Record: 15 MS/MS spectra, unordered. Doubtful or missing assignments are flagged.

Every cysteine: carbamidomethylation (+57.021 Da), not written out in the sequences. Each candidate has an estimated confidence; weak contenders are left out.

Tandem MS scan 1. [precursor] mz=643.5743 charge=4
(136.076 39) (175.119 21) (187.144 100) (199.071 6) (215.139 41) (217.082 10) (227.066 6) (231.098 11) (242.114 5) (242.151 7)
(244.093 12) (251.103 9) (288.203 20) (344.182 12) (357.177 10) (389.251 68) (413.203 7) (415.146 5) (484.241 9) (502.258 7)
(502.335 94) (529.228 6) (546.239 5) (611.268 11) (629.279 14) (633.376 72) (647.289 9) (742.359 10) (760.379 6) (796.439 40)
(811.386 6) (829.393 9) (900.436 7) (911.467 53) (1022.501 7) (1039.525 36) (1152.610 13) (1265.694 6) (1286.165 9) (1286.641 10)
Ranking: {"TISESELSASATELLQDYMLTLR": "99%"}
Matched intensity: 89%
Ion assignments: imm. Y (136.08), y1+ (175.12), a2+ (187.14), int(SE-H2O) (199.07), b2+ (215.14), int(SE) (217.08), int(TE) (231.10), int(LQ) (242.15), int(QD) (244.09), y2+ (288.20), int(TEL) (344.18), int(LQD) (357.18), y3+ (389.25), b4-H2O+ (413.20), y4+ (502.34), b6-H2O+ (629.28), y5+ (633.38), b6+ (647.29), b7-H2O+ (742.36), b7+ (760.38), y6+ (796.44), b8-H2O+ (829.39), b9-H2O+ (900.44), y7+ (911.47), y8-NH3+ (1022.50), y8+ (1039.53), y9+ (1152.61), y10+ (1265.69)

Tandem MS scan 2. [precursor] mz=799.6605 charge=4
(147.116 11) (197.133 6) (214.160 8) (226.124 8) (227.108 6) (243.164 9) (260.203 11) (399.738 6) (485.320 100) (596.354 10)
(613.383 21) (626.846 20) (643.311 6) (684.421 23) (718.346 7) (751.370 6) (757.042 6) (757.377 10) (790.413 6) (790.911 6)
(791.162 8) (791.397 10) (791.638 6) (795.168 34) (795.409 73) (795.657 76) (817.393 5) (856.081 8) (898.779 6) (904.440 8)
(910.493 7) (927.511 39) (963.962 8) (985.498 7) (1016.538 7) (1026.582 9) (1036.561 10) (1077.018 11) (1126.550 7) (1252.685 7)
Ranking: {"QFKTQQYYNVLKQICPEVENAQPGALK with an M+1 precursor": "40%", "QFKTQQYYN[Deamidated]VLKQICPEVENAQPGALK": "5%", "anything else": "55%"}
Ion assignments (best match): prec-NH3++++ (795.17)

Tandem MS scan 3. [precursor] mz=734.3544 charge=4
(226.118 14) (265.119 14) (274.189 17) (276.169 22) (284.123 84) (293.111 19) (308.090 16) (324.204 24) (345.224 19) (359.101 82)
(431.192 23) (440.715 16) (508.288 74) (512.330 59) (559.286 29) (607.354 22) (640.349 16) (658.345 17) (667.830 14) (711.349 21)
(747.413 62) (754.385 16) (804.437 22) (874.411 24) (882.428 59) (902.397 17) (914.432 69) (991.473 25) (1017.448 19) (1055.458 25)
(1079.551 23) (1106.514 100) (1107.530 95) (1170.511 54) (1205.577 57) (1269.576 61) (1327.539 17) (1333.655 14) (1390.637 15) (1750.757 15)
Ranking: {"RKVQYESSEPADFKVDEDGM[Oxidation]VYAVR": "90%"}
Matched intensity: 68%
Ion assignments: y2+ (274.19), int(PAD) (284.12), y3+ (345.22), int(PADF) (431.19), y4+ (508.29), b4+ (512.33), int(PADFK) (559.29), y5+ (607.35), y7-CH4SO+ (747.41), y6+ (754.39), b6+ (804.44), y16-CH4SO++ (882.43), y16++ (914.43), a9+ (1079.55), y10-CH4SO+ (1106.51), b9+ (1107.53), y10+ (1170.51), y11-CH4SO+ (1205.58), y11+ (1269.58)

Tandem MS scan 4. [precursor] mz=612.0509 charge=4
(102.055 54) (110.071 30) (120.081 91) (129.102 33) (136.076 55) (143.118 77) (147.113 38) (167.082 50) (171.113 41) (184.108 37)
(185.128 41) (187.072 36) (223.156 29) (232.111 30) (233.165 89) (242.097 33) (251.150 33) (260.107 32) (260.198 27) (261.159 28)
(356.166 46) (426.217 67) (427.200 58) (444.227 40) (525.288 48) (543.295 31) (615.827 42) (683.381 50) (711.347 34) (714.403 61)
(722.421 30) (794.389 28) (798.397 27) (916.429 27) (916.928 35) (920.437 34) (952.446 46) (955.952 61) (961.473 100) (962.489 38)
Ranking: {"QMIAVADEN[Deamidated]QNHHLEPEEVLK": "35%", "QMIAVADENQN[Deamidated]HHLEPEEVLK": "35%", "QMIAVADENQ[Deamidated]NHHLEPEEVLK": "20%"}
Ion assignments (best match): imm. E (102.06), imm. H (110.07), y1-H2O+ (129.10), y1+ (147.11), a2+ (232.11), b2-H2O+ (242.10), b2+ (260.11), y2+ (260.20), b3-NH3+ (356.17), b4-H2O+ (426.22), b4-NH3+ (427.20), b4+ (444.23), b5-H2O+ (525.29), b5+ (543.30), y10++ (615.83), b7-H2O+ (711.35), y6+ (714.40), y13++ (794.39), y15++ (916.43), y15++ 13C (916.93)

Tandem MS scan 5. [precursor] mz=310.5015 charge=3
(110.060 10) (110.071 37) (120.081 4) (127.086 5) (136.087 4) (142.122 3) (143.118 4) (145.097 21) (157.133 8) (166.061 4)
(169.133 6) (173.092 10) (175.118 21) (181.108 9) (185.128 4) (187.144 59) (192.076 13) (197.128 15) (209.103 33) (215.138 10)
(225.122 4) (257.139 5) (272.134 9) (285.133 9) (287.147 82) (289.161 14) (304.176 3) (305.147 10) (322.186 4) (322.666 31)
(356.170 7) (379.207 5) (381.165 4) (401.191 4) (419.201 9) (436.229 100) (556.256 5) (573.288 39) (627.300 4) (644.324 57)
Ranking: {"ATIAHFNR": "99%"}
Matched intensity: 89%
Ion assignments: imm. H (110.07), imm. F (120.08), a2+ (145.10), int(IA-CO) (157.13), b2+ (173.09), y1+ (175.12), int(AH-CO) (181.11), int(IA) (185.13), int(TI-CO) (187.14), int(TI-H2O) (197.13), int(AH) (209.10), int(TI) (215.14), int(HF-CO) (257.14), y2-NH3+ (272.13), int(HF) (285.13), y4++ (287.15), y2+ (289.16), int(IAH) (322.19), y5++ (322.67), int(AHF) (356.17), y6++ (379.21), y3-NH3+ (419.20), y3+ (436.23), y4-NH3+ (556.26), y4+ (573.29), y5-NH3+ (627.30), y5+ (644.32)

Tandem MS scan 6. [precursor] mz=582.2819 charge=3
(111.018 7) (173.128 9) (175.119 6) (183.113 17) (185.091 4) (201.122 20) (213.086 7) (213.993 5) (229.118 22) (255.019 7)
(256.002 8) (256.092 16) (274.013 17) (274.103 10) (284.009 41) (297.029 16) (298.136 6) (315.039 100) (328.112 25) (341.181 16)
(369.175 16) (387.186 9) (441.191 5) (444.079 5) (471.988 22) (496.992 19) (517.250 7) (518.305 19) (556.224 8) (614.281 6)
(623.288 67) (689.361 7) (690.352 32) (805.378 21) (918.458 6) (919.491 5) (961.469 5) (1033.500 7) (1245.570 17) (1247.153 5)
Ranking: {"LDSAIPDDLDGN[Deamidated]TNKR": "98%"}
Matched intensity: 50%
Ion assignments: y1+ (175.12), int(PD-CO) (185.09), a2+ (201.12), int(PD) (213.09), b2+ (229.12), int(DSA-H2O) (256.09), int(DSA) (274.10), b3-H2O+ (298.14), int(PDD) (328.11), b4-H2O+ (369.18), b4+ (387.19), y9++ (517.25), y4+ (518.31), int(PDDLD) (556.22), y11-H2O++ (614.28), y11++ (623.29), y6+ (690.35), y7+ (805.38), y8+ (918.46), y11+ (1245.57)

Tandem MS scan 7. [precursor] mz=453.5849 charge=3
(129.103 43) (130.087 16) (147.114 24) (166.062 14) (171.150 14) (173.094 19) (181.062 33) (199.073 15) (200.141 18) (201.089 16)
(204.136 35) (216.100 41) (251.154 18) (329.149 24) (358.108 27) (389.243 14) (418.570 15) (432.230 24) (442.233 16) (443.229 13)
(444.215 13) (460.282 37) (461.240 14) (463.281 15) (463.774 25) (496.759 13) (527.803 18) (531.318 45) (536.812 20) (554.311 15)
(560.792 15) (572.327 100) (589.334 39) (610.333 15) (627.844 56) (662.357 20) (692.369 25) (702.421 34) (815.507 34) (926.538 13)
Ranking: {"SQAEQLLKQEGK": "99%"}
Matched intensity: 64%
Ion assignments: y1-H2O+ (129.10), y1-NH3+ (130.09), y1+ (147.11), int(AE-CO) (173.09), b2-NH3+ (199.07), int(AE) (201.09), y2+ (204.14), b2+ (216.10), int(QAE) (329.15), int(AEQL) (442.23), y4-H2O+ (443.23), y4-NH3+ (444.22), y4+ (461.24), y8-H2O++ (463.28), y8-NH3++ (463.77), y9-H2O++ (527.80), y9++ (536.81), y10++ (572.33), y5+ (589.33), y11-NH3++ (627.84), y6+ (702.42), y7+ (815.51), y8-NH3+ (926.54)

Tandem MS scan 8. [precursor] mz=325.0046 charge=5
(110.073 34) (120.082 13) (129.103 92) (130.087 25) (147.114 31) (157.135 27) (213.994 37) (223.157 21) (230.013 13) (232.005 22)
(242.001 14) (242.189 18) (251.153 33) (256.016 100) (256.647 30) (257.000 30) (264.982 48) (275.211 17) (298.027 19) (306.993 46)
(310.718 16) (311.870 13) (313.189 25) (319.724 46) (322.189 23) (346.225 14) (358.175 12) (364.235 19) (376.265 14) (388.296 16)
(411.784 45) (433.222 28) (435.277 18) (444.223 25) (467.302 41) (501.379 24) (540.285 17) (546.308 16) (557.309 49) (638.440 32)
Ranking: {"LKGSGNLEAIHIIKK": "99%"}
Matched intensity: 48%
Ion assignments: imm. H (110.07), y1-H2O+ (129.10), y1-NH3+ (130.09), y1+ (147.11), b2+ (242.19), y2+ (275.21), y5++ (319.72), int(AIH) (322.19), int(IHI) (364.24), y6++ (376.27), y3+ (388.30), y7++ (411.78), int(AIHI) (435.28), y8-H2O++ (467.30), y4+ (501.38), b6-NH3+ (540.29), b6+ (557.31), y5+ (638.44)

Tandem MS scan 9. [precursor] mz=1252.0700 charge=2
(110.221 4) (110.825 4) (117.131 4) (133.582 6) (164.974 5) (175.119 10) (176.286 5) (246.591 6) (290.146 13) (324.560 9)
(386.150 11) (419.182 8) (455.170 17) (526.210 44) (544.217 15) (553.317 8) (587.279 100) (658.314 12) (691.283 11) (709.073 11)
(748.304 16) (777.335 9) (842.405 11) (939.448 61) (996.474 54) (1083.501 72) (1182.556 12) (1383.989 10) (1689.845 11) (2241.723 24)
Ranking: {"[Acetyl]-NVMSAFGLTDDQVSGPPSAPAEDR": "90%"}
Matched intensity: 61%
Ion assignments: y1+ (175.12), y2+ (290.15), y3+ (419.18), y5+ (587.28), y6+ (658.31), y8+ (842.41), y9+ (939.45), y10+ (996.47), y11+ (1083.50), y12+ (1182.56)

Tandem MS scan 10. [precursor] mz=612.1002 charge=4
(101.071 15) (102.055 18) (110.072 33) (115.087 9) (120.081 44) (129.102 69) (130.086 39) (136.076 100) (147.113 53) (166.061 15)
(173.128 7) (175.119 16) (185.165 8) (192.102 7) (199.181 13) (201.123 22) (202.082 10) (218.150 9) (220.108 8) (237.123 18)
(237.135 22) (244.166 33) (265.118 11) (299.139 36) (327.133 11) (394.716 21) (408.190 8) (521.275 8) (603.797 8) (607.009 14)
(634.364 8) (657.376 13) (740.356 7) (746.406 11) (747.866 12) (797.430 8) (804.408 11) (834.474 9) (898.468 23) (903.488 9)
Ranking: {"YTKKVPQVSTPTLVEVSRN[Deamidated]LGK": "60%", "anything else": "40%"}
Ion assignments: imm. Q (101.07), imm. E (102.06), y1-H2O+ (129.10), y1-NH3+ (130.09), imm. Y (136.08), y1+ (147.11), a2+ (237.12), b2+ (265.12), y12++ (657.38), y8+ (903.49)

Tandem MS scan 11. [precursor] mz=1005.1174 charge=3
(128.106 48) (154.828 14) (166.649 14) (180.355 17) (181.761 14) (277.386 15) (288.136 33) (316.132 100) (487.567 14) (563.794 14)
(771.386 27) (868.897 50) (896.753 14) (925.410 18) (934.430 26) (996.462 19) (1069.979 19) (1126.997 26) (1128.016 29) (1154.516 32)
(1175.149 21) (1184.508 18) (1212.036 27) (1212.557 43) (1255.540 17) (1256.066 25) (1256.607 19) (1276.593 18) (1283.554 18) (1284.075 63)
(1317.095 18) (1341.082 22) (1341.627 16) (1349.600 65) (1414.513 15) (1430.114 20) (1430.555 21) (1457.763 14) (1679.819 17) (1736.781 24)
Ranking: {"[Acetyl]-LCMGSGLNLCEPNNKEGYYGYTGAFR": "90%"}
Matched intensity: 57%
Ion assignments: a1+ (128.11), a2+ (288.14), b2+ (316.13), y7+ (771.39), y15++ (868.90), y8+ (934.43), y18++ (1069.98), y19++ (1127.00), y10+ (1154.52), y21++ (1212.04), y22++ (1255.54), y11+ (1283.55), y23++ (1284.08), y24-NH3++ (1341.08), y24++ (1349.60), y15+ (1736.78)

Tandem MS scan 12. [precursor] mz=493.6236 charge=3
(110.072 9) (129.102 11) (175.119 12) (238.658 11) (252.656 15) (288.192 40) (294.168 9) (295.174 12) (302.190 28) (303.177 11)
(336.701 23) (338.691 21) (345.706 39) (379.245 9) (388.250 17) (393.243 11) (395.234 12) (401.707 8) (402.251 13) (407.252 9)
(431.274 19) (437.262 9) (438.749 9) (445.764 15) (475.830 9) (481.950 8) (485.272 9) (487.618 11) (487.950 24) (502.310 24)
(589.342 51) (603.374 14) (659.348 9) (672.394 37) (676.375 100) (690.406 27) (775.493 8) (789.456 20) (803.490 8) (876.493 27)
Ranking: {"HRLPVSLSSAKQR": "99%"}
Matched intensity: 83%
Ion assignments: imm. H (110.07), y1+ (175.12), b4++ (252.66), b2+ (294.17), y5++ (295.17), b5++ (302.19), y2+ (303.18), b6-H2O++ (336.70), y6++ (338.69), b6++ (345.71), b7-H2O++ (393.24), y7++ (395.23), b7++ (402.25), b3+ (407.25), y3+ (431.27), y8++ (438.75), b8++ (445.76), prec-H2O+++ (487.62), prec-NH3+++ (487.95), y4+ (502.31), y5+ (589.34), b5+ (603.37), y6-NH3+ (659.35), b6-H2O+ (672.39), y6+ (676.38), b6+ (690.41), a7+ (775.49), y7+ (789.46), b7+ (803.49), y8+ (876.49)

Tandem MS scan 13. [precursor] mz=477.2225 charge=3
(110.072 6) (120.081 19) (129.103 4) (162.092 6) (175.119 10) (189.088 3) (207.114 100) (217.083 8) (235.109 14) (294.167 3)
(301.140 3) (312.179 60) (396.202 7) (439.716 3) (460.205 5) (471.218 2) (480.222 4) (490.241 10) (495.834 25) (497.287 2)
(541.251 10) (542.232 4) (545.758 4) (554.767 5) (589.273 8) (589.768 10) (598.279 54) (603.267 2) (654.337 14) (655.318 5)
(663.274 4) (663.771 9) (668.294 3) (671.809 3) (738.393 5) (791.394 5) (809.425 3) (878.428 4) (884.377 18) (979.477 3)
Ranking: {"SFSQ[Deamidated]TSHLNDHR": "99%"}
Matched intensity: 79%
Ion assignments: imm. H (110.07), imm. F (120.08), y1+ (175.12), int(TS) (189.09), a2+ (207.11), int(SQ[Deamidated]) (217.08), b2+ (235.11), y2-H2O+ (294.17), y2+ (312.18), y6++ (396.20), y7++ (439.72), prec-H2O+++ (471.22), int(HLND) (480.22), y8++ (490.24), y4+ (541.25), y9-H2O++ (545.76), y9++ (554.77), y10-H2O++ (589.27), y10-NH3++ (589.77), y10++ (598.28), y5+ (654.34), y11++ (671.81), y6+ (791.39), y7+ (878.43), y8+ (979.48)

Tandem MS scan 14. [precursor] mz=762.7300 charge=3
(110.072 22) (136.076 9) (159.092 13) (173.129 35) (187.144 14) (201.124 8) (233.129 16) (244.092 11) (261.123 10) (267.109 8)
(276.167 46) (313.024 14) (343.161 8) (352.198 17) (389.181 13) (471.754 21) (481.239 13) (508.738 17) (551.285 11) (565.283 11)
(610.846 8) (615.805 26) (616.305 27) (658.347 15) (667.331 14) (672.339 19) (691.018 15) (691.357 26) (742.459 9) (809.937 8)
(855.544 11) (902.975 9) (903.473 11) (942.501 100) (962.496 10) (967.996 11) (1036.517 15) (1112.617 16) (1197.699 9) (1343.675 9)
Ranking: {"TLHEWLQQHGIPGLQGVDTR with an M+1 precursor": "90%"}
Matched intensity: 58%
Ion assignments: imm. H (110.07), imm. W (159.09), a2+ (187.14), int(HE) (267.11), y2+ (276.17), b3+ (352.20), y9++ (471.75), b4+ (481.24), b10++ (615.81), b10++ 13C (616.31), y18+++ (691.02), y18+++ 13C (691.36), y15++ (809.94), y16++ (902.98), y16++ 13C (903.47), y9+ (942.50), b8+ (1036.52), b11+ (1343.68)

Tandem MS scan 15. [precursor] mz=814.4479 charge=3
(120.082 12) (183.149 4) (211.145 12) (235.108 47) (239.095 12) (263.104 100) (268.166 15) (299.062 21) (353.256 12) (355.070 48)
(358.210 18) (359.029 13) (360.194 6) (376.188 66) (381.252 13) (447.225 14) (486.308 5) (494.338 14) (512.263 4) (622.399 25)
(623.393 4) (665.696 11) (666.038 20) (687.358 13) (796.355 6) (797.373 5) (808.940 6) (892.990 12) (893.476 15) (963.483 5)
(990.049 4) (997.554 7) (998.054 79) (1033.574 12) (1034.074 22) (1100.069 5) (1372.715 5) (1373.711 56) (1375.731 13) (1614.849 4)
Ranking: {"DFLAPLGILQPQ[Deamidated]AIANYEKPNK": "80%", "DFLAPLGILQPQAIAN[Deamidated]YEKPNK": "10%"}
Ion assignments (best match): imm. F (120.08), int(PL-CO) (183.15), int(PL) (211.15), a2+ (235.11), b2+ (263.10), int(PLG) (268.17), y3+ (358.21), b3+ (376.19), int(PLGI) (381.25), b4+ (447.23), y4+ (486.31), int(PLGIL) (494.34), int(PLGILQ) (622.40), y12++ (687.36), y16++ (892.99), y8+ (963.48), y18++ (998.05), y19++ (1033.57), y19++ 13C (1034.07), y12+ (1373.71), y14+ (1614.85)

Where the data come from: Origin (species): Homo sapiens. Proteins were subjected to digestion with trypsin. Fragment ions were generated by HCD.